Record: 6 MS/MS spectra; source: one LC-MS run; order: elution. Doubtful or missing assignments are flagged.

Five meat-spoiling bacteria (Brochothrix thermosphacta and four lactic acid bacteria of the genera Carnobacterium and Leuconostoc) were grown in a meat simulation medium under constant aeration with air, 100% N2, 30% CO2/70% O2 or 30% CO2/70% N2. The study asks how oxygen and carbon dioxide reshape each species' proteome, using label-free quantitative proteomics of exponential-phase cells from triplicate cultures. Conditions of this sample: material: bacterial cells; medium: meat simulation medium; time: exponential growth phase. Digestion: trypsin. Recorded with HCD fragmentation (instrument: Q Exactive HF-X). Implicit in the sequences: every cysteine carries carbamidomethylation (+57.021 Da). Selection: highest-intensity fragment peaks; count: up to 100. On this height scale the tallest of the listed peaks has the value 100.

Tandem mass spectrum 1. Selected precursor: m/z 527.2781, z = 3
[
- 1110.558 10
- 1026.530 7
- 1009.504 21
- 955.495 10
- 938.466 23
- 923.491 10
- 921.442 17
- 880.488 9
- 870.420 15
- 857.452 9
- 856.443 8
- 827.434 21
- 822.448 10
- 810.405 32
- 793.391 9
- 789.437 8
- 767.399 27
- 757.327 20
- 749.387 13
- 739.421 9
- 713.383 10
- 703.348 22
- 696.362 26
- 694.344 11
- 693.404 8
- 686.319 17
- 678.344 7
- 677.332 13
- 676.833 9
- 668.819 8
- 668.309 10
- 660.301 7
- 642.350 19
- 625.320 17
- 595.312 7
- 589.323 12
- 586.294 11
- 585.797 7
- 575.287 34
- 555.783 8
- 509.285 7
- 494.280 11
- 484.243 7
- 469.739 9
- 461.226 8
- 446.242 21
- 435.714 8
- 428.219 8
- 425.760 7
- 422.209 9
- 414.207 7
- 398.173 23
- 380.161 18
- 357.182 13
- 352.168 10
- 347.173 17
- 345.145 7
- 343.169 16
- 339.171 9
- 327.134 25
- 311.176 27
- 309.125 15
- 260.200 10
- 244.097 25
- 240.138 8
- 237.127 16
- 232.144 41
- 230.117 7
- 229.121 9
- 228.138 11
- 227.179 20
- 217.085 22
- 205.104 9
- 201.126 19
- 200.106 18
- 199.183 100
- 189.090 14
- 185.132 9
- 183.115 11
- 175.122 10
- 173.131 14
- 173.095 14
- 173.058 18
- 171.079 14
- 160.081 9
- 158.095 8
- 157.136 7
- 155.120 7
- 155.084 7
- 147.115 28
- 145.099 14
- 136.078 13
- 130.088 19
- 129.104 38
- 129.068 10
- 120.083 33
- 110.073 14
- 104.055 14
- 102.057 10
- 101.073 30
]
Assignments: none
Peptide candidates: unassigned
Measured neutral mass: 1578.812 Da

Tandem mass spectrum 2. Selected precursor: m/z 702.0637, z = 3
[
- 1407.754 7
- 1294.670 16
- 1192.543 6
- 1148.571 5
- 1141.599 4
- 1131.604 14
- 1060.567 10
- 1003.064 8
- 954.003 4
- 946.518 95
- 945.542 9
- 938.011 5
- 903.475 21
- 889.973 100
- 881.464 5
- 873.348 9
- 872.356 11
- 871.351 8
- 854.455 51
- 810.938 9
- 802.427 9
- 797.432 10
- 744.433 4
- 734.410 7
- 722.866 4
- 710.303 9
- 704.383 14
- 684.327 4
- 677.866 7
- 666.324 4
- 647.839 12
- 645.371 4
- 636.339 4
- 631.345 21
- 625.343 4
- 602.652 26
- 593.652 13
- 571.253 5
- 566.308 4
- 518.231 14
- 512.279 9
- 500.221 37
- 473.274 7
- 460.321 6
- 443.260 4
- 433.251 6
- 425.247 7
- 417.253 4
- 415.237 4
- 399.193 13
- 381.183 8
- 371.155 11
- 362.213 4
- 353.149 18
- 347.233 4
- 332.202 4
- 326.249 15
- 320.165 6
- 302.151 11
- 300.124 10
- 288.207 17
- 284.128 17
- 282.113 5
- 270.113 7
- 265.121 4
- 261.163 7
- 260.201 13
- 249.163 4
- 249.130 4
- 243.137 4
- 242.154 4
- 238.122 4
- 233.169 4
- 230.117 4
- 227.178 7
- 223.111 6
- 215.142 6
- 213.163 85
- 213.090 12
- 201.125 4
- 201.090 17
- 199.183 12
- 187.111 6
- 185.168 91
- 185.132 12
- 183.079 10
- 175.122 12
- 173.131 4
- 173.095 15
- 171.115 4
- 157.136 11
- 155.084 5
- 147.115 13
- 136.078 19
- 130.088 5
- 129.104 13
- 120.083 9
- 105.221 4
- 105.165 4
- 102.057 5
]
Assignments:
175.122: y1 +R
288.207: y2 +L
417.253: y3 +E
645.371: y5 +VE
744.433: y6 +V
1141.599: y10
677.866: y12^2 +GR
734.410: y13^2 +L
810.938: y14^2 +H(ox)
854.455: y15^2 +S
889.973: y16^2 +A
593.652: y16^3
946.518: y17^2 +L
631.345: y17^3
1003.064: y18^2 +L
213.163: b2 +VL
326.249: b3 +L
802.427: y14-17^2
881.464: y16-17^2
938.011: y17-17^2
185.168: a2
157.136: int(LA-28)
171.115: int(LG)
185.132: int(LA)
199.183: int(LL-28)
215.142: int(EL-28)
227.178: int(LL)
243.137: int(EL)
102.057: immonium E
Peptide candidates:
- VLLASH(ox)LGRPNGEVVEELR - 0.90
Formula: C91H154N28O29
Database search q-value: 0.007
From protein: Phosphoglycerate kinase (pgk, A0A1D2KJJ8)
Measured neutral mass: 2103.169 Da

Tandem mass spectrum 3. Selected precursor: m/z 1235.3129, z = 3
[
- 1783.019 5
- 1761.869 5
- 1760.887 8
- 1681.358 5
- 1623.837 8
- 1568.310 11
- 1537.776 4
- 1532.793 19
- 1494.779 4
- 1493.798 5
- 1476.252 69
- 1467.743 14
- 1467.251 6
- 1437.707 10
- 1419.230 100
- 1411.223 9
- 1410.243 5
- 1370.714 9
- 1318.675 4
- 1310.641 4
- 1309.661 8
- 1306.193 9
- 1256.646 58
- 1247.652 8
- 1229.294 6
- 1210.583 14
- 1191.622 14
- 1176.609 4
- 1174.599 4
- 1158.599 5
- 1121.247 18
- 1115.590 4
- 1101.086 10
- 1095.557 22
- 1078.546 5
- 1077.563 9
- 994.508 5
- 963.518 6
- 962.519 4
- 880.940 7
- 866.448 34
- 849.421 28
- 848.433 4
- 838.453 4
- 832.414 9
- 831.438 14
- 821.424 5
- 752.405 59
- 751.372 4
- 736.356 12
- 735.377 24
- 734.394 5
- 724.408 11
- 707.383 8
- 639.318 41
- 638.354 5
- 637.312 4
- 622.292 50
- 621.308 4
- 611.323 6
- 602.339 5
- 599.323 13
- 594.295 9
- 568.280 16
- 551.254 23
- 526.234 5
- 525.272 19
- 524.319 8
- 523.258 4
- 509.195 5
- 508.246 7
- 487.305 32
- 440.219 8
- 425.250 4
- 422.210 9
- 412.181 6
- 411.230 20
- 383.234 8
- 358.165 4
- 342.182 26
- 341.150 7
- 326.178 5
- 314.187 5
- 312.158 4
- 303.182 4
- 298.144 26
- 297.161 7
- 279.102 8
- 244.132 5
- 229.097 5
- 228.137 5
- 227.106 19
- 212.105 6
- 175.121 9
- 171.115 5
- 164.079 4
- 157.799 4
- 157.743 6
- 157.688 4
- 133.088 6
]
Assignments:
175.121: y1 +R
303.182: y2 +Q
487.305: y4 +AL
602.339: y5 +D
831.438: y8 +GTA
994.508: y9 +Y
1095.557: y10 +T
1210.583: y11 +D
1309.661: y12 +V
1437.707: y13 +Q
1760.887: y16 +HSV
880.940: y16^2
1101.086: y20^2
1158.599: y21^2 +D
1256.646: y23^2 +PV
1306.193: y24^2 +V
1370.714: y25^2 +E
1419.230: y26^2 +P
1476.252: y27^2 +N
1532.793: y28^2 +I
1568.310: y29^2 +A
1681.358: y31^2 +PE
171.115: b2 +LG
228.137: b3 +G
342.182: b4 +N
568.280: b6 +PE
639.318: b7 +A
752.405: b8 +I
866.448: b9 +N
963.518: b10 +P
1191.622: b12 +EV
1077.563: y10-18
1078.546: y10-17
1247.652: y23-18^2
1410.243: y26-18^2
1467.251: y27-18^2
1467.743: y27-17^2
1623.837: y30-18^2
422.210: b5-17
551.254: b6-17
621.308: b7-18
622.292: b7-17
734.394: b8-18
735.377: b8-17
848.433: b9-18
849.421: b9-17
1174.599: b12-17
314.187: a4
611.323: a7
724.408: a8
838.453: a9
1229.294: precursor-17^3
212.105: int(NP)
227.106: int(PE)
229.097: int(GGN)
298.144: int(PEA)
312.158: int(PVD)
326.178: int(PEV)
341.150: int(NPE)
411.230: int(PEAI)
440.219: int(NPEV)
524.319: int(PVDLV)
525.272: int(PEAIN)
Peptide candidates:
- LGGNPEAINPEVPVDLVIDHSVQVDTYGTADALQR picked at isotope +1 - 0.99
Formula: C161H256N44O56
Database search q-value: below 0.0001
Measured neutral mass: 3702.917 Da (M+1 peak)

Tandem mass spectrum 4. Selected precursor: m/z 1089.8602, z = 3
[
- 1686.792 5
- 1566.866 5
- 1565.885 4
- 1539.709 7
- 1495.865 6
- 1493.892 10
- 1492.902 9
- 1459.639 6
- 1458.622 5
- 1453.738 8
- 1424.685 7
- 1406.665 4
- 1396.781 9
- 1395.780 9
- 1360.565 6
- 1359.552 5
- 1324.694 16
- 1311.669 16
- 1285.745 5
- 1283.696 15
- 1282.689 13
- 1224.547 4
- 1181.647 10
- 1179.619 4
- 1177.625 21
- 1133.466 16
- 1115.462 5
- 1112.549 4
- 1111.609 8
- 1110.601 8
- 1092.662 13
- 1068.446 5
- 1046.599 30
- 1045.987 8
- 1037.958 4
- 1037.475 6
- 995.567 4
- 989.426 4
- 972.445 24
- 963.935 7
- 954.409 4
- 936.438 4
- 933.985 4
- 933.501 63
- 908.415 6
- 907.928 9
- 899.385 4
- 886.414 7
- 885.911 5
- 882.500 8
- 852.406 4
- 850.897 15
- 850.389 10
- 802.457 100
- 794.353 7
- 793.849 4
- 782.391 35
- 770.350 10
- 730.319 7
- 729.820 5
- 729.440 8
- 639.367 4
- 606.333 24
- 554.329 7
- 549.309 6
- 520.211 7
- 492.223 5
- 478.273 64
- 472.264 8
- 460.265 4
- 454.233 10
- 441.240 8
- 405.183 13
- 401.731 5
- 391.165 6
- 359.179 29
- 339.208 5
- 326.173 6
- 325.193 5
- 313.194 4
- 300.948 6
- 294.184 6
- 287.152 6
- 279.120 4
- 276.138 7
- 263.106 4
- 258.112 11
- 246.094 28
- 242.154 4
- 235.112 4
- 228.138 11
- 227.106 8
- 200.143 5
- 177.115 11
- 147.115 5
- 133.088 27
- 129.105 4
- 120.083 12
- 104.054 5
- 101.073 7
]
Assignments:
147.115: y1 +K
294.184: y2 +F
478.273: y4 +PS
549.309: y5 +A
606.333: y6 +G
802.457: y8 +PV
401.731: y8^2
933.501: y9 +M
1177.625: y11 +MI
1324.694: y12 +F
1453.738: y13 +E
246.094: b2 +MN
359.179: b3 +I
472.264: b4 +I
1224.547: b12
1424.685: b14 +SI
1539.709: b15 +D
770.350: b15^2
1686.792: b16 +F
907.928: b17^2 +Q
972.445: b18^2 +E
1045.987: b19^2 +F
129.105: y1-18
460.265: y4-18
782.391: y14-18^2
1406.665: b14-18
963.935: b18-17^2
1037.475: b19-17^2
200.143: int(NI-28)
228.138: int(NI)
235.112: int(SF)
258.112: int(QE)
263.106: int(DF)
276.138: int(FQ)
279.120: int(FM)
325.193: int(PVGA)
391.165: int(DFQ)
405.183: int(FQE)
520.211: int(DFQE)
101.073: immonium Q
104.054: immonium M
120.083: immonium F
Peptide candidates:
- MNIINGGSHADNSIDFQEFMIMPVGAPSFK - 0.99
Formula: C144H219N37O44S3
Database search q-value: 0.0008
From protein: Enolase (eno, A0A1D2K5L8)
Measured neutral mass: 3266.559 Da

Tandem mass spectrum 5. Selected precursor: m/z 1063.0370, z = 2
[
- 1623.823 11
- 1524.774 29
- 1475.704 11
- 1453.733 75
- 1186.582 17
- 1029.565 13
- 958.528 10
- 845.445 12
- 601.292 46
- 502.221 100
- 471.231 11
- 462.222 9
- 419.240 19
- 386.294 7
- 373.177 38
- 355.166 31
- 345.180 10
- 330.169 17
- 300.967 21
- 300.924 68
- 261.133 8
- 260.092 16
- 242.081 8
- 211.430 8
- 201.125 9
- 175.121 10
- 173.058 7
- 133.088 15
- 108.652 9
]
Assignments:
462.222: y4
1186.582: y10
1453.733: y13 +PAV
1524.774: y14 +A
1623.823: y15 +V
173.058: b1 +(carb)-E
260.092: b2 +S
373.177: b3 +L
502.221: b4 +E
601.292: b5 +V
330.169: y3-17
242.081: b2-18
355.166: b3-18
345.180: a3
201.125: int(SL)
Peptide candidates:
- (carb)-ESLEVAPAVAEYLTFDAEK - 0.40
Measured neutral mass: 2124.059 Da

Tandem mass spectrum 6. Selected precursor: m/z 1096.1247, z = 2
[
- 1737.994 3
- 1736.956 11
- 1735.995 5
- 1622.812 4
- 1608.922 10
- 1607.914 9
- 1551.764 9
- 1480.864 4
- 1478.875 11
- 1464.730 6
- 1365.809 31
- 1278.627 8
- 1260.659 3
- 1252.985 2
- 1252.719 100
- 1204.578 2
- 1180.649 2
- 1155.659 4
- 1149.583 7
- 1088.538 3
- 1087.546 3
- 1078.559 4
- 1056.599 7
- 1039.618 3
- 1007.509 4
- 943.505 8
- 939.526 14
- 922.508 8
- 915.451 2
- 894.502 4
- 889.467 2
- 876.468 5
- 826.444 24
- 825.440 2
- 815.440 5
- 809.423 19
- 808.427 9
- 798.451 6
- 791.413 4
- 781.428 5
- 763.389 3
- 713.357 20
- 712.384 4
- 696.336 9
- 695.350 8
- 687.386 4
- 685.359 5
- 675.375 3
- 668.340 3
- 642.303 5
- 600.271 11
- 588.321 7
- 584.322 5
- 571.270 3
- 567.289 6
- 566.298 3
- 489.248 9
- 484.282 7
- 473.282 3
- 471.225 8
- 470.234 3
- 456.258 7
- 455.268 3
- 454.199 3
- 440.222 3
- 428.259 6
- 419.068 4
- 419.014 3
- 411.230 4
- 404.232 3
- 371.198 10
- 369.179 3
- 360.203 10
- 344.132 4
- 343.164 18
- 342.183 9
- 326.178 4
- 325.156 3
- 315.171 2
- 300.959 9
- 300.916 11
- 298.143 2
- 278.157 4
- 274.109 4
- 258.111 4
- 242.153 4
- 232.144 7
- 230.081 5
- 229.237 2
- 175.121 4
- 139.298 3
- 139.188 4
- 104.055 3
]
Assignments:
175.121: y1 +R
232.144: y2 +G
360.203: y3 +Q
489.248: y4 +E
588.321: y5 +V
687.386: y6 +V
815.440: y7 +Q
943.505: y8 +Q
1056.599: y9 +L
1155.659: y10 +V
1252.719: y11 +P
1365.809: y12 +L
1478.875: y13 +I
1607.914: y14 +E
1735.995: y15 +Q
343.164: b3 +IN(deam)N
456.258: b4 +I
584.322: b5 +Q
713.357: b6 +E
826.444: b7 +I
939.526: b8 +L
325.156: b3-18
566.298: b5-18
567.289: b5-17
695.350: b6-18
696.336: b6-17
808.427: b7-18
809.423: b7-17
922.508: b8-17
315.171: a3
428.259: a4
685.359: a6
798.451: a7
230.081: int(N(deam)N)
242.153: int(IQ)
258.111: int(QE)
371.198: int(IQE)
455.268: int(QQVV)
471.225: int(N(deam)NIQ)
484.282: int(IQEI)
1608.922: y14+i
Peptide candidates:
- IN(deam)NIQEILPVLQQVVEQGR - 0.60
- INN(deam)IQEILPVLQQVVEQGR - 0.35
Positional isomers that this scan does not fully resolve.
Measured neutral mass: 2190.235 Da